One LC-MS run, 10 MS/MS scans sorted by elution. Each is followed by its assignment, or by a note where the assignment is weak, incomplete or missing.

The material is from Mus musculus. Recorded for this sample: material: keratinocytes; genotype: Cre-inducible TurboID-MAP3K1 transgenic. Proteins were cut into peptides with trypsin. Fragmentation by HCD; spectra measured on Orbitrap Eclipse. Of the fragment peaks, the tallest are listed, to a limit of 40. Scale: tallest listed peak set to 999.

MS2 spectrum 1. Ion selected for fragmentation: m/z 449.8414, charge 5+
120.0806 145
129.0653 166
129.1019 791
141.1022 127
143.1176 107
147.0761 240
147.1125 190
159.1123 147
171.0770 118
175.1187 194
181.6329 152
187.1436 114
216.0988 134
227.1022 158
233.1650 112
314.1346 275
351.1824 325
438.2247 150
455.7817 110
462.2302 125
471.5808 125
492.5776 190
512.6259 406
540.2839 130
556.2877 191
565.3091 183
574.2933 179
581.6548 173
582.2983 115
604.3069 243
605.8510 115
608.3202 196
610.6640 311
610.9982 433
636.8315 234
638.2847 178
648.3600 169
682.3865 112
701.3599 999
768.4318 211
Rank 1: SSGALSVD[Carbamidomethyl]KKPTSTKPSSSAPR (10%); [Carbamidomethyl]-SSGALSVDKKPTSTKPSSSAPR (10%); SSGALSVDKKPTSTK[Carbamidomethyl]PSSSAPR (5%); SSGALSVDKK[Carbamidomethyl]PTSTKPSSSAPR (5%); something else (70%)
Neutral mass: 2244.171 Da
Peak labels, taking the likeliest candidate: 147.08 is a2, 175.12 is y1, 216.10 is int(SGA), 351.18 is y7^2+, 581.65 is y16^3+, 604.31 is y6, 608.32 is y12^2+, 610.66 is y17^3+, 611.00 is y17^3+ isotope, 648.36 is y18^3+, 701.36 is y7

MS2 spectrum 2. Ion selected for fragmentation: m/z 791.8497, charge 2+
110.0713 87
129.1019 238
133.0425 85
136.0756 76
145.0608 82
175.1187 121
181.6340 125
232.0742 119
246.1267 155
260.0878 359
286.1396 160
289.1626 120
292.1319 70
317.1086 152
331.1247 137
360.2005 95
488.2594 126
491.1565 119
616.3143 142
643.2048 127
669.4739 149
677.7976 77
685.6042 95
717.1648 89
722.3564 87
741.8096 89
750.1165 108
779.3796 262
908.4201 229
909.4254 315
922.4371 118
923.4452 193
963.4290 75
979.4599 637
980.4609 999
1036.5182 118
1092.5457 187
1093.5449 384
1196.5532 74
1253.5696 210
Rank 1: no peptide assigned
Neutral mass: 1581.685 Da

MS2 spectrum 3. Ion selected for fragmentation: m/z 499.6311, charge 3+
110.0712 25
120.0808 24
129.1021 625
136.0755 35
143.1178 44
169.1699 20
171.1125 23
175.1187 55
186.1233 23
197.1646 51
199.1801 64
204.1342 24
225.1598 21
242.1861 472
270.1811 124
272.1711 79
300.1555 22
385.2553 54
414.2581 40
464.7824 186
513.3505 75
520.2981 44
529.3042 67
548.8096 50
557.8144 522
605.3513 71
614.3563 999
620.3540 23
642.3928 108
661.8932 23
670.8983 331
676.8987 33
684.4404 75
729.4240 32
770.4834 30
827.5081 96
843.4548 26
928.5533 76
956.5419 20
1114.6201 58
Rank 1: [Carbamidomethyl]-VLLGETGKEKLPR (85%); something else (15%)
Calculated monoisotopic mass: 1495.8722 Da
Protein match: Small ribosomal subunit protein uS17 (Rps11, P62281)
Location: 23-35
Neutral mass: 1495.871 Da
Residues whose order the peaks leave open: none
Peak labels: 129.10 is a1, 143.12 is int(LG-28), 171.11 is int(LG), 175.12 is y1, 186.12 is int(GK), 242.19 is a2, 270.18 is b2, 272.17 is y2, 300.16 is int(LGE), 385.26 is y3, 414.26 is y7^2+, 464.78 is y8^2+, 513.35 is y4, 520.30 is y9-18^2+, 529.30 is y9^2+, 548.81 is y10-18^2+, 557.81 is y10^2+, 605.35 is y11-18^2+, 614.36 is y11^2+, 642.39 is y5, 661.89 is b12^2+, 670.90 is y12^2+, 770.48 is y6, 827.51 is y7, 928.55 is y8, 1114.62 is y10

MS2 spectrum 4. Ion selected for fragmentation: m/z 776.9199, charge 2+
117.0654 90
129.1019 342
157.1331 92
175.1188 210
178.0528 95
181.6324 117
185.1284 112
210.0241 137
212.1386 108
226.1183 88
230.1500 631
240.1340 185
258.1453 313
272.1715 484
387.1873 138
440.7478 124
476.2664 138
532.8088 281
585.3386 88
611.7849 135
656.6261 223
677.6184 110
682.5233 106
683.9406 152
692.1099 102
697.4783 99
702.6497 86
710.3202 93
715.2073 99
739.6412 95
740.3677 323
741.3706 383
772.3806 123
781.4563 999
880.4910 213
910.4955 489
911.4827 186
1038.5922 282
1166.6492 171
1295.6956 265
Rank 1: [Carbamidomethyl]-SLEQKEPVLAEPR (70%); something else (30%)
Neutral mass: 1551.825 Da
Peak labels: 117.07 is a1, 157.13 is int(LA-28), 175.12 is y1, 185.13 is int(LA), 230.15 is a2, 240.13 is b2-18, 258.15 is b2, 272.17 is y2, 387.19 is b3, 585.34 is y5, 772.38 is b6, 781.46 is y7, 910.50 is y8, 1038.59 is y9, 1166.65 is y10, 1295.70 is y11

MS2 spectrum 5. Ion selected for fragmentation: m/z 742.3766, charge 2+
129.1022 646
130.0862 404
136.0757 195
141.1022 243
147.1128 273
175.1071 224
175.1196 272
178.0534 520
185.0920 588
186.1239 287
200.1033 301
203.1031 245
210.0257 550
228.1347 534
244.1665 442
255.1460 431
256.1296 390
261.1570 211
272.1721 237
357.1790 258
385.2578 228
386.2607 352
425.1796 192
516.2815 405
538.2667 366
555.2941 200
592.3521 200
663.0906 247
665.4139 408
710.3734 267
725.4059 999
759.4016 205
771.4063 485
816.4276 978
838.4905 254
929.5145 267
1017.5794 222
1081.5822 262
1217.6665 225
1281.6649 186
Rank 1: TTAENEFVM[Oxidation]LK[Carbamidomethyl]K (40%); something else (60%)
Neutral mass: 1482.739 Da
Peak labels: 129.10 is y1-18, 130.09 is y1-17, 147.11 is y1, 175.11 is a2, 185.09 is b2-18, 203.10 is b2, 256.13 is b3-18, 592.35 is y4, 838.49 is y6, 1017.58 is y8-64, 1081.58 is y8, 1217.67 is y10-64, 1281.66 is y10

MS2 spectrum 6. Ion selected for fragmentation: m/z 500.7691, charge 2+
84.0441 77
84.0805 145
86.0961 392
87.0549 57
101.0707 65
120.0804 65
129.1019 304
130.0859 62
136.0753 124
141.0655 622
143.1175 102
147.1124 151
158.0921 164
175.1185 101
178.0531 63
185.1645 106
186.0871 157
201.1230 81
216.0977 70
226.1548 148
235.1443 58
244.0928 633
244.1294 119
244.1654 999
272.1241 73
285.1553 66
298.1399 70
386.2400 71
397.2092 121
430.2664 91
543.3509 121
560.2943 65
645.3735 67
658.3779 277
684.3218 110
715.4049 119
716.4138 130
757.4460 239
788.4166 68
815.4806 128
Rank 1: [Carbamidomethyl]-ADVDISVPK (50%); AD[Carbamidomethyl]VDISVPK (25%); something else (25%)
Neutral mass: 999.524 Da
Peak labels, taking the likeliest candidate: 84.08 is K-17 immonium, 86.10 is L/I immonium, 101.07 is a1, 129.10 is y1-18, 130.09 is y1-17, 147.11 is y1, 201.12 is int(IS), 216.10 is a2, 226.15 is y2-18, 244.09 is b2, 244.17 is y2, 430.27 is y4, 543.35 is y5, 658.38 is y6, 757.45 is y7

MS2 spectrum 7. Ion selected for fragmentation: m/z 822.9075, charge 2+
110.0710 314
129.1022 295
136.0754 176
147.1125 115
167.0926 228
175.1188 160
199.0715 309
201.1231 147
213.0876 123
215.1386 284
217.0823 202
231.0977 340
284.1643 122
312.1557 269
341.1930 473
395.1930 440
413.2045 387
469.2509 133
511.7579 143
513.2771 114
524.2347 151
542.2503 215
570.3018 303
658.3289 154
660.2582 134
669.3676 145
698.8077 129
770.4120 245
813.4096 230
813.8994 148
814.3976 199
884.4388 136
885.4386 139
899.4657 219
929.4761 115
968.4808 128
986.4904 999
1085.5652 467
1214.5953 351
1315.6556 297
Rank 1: ESLTEVSETVTQH[Carbamidomethyl]K (90%)
Calculated monoisotopic mass: 1643.8002 Da
Protein match: Reticulon-4 (Rtn4, Q99P72)
Location: 747-760
Neutral mass: 1643.800 Da
Residues whose order the peaks leave open: E1-S2
Peak labels: 110.07 is H immonium, 129.10 is y1-18, 147.11 is y1, 199.07 is b2-18, 201.12 is int(SL), 213.09 is int(TE-18), 215.14 is int(LT), 217.08 is b2, 231.10 is int(TE), 312.16 is b3-18, 341.19 is y2, 413.20 is b4-18, 469.25 is y3, 542.25 is b5-18, 570.30 is y4, 658.33 is y11^2+, 669.37 is y5, 770.41 is y6, 813.90 is p-18^2+, 814.40 is p-17^2+, 899.47 is y7, 968.48 is y8-18, 986.49 is y8, 1085.57 is y9, 1214.60 is y10, 1315.66 is y11

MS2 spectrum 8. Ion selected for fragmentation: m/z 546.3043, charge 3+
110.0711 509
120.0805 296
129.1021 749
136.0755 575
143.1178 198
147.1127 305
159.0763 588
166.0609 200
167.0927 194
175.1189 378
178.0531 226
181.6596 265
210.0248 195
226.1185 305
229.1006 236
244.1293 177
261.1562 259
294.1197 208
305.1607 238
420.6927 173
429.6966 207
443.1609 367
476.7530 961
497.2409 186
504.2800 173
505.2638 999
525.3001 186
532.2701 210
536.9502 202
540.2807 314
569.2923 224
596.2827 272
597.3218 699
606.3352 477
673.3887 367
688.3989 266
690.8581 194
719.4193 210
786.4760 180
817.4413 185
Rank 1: [Carbamidomethyl]-HLAGLGLTEAIDKNK (50%); H[Carbamidomethyl]LAGLGLTEAIDKNK (15%); something else (35%)
Neutral mass: 1635.891 Da
Peak labels, taking the likeliest candidate: 110.07 is H immonium, 129.10 is y1-18, 147.11 is y1, 167.09 is a1, 244.13 is y2-17, 261.16 is y2, 504.28 is y4, 606.34 is b6, 688.40 is y6, 719.42 is b7, 817.44 is y7

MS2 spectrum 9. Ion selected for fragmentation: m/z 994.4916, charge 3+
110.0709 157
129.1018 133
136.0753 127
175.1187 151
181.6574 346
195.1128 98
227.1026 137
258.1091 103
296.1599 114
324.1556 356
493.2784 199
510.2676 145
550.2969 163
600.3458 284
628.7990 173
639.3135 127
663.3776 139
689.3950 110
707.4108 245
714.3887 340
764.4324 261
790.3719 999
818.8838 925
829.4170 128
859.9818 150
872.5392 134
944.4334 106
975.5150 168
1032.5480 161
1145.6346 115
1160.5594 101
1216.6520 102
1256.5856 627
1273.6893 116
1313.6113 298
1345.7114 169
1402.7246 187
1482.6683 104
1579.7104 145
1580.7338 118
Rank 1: ELLH[Carbamidomethyl]ITPGGGLQEPPEPSQDDNPTQVR (45%); E[Carbamidomethyl]LLHITPGGGLQEPPEPSQDDNPTQVR (10%); [Carbamidomethyl]-ELLHITPGGGLQEPPEPSQDDNPTQVR (10%); something else (35%)
Neutral mass: 2980.453 Da
Peak labels, taking the likeliest candidate: 110.07 is H immonium, 175.12 is y1, 195.11 is int(PP), 227.10 is int(EP), 258.11 is int(QE), 324.16 is int(EPP), 510.27 is int(PGGGLQ), 550.30 is b4, 600.35 is y5, 628.80 is y11^2+, 663.38 is b5, 714.39 is y6, 764.43 is b6, 790.37 is y14^2+, 829.42 is y7, 944.43 is y8, 975.52 is b9, 1032.55 is b10, 1145.63 is b11, 1256.59 is y11, 1273.69 is b12, 1313.61 is y24^2+, 1402.72 is b13, 1482.67 is y13, 1579.71 is y14

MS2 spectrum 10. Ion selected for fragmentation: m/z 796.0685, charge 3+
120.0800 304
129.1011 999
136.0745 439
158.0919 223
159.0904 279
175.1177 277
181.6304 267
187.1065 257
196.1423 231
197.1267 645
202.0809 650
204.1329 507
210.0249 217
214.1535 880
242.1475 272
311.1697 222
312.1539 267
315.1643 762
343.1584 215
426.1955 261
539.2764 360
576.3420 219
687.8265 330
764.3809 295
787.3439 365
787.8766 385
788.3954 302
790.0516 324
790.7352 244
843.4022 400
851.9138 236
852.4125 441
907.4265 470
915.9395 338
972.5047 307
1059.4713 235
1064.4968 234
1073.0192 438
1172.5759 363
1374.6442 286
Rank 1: QISNLQQSISDAEQRGENALK[Carbamidomethyl] (20%); QISNLQQSISDAEQRGE[Carbamidomethyl]NALK (15%); something else (65%)
Neutral mass: 2385.184 Da
Peak labels, taking the likeliest candidate: 187.11 is y1-17, 202.08 is int(SN), 204.13 is y1, 214.15 is a2, 242.15 is b2, 311.17 is b3-18, 312.15 is b3-17, 315.16 is int(ISN), 426.20 is b4-17, 539.28 is b5-17, 687.83 is y12^2+, 787.88 is y14^2+, 790.05 is p-18^3+, 843.40 is y15-17^2+, 851.91 is y15^2+, 852.41 is y15^2+ isotope, 907.43 is y16-17^2+, 915.94 is y16^2+, 972.50 is y8, 1064.50 is y19-17^2+, 1073.02 is y19^2+, 1374.64 is y12